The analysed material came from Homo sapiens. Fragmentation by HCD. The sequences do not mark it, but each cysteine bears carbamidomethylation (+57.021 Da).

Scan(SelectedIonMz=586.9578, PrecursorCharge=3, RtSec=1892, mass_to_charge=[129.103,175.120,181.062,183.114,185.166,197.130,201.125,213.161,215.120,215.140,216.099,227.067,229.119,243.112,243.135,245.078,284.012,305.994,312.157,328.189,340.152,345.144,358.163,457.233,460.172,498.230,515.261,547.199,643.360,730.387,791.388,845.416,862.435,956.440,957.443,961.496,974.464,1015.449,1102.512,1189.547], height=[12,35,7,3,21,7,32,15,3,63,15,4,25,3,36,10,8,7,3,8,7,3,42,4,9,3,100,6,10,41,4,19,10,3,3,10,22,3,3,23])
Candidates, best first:
1. IEDIVSQEDSKPQDR (0.98)
Modified residues: none; Chemical formula: C72H119N21O30; Theoretical neutral mass: 1757.8432 Da; Intensity explained: 87%; Bonds covered: 10 of 14
Peak identities:
175.12  y1
515.26  y4
643.36  y5
730.39  y6
845.42  y7
974.46  y8
1102.51  y9
1189.55  y10
243.14  b2
358.16  b3
498.23  y4-17
956.44  y8-18
340.15  b3-18
215.14  a2
185.17  int(IV-28)
201.13  int(DI-28)
213.16  int(IV)
216.10  int(SQ)
227.07  int(ED-18)
229.12  int(DI)
245.08  int(ED)
328.19  int(DIV)
345.14  int(SQE)
457.23  int(EDIV)
460.17  int(SQED)
957.44  y8-18 isotope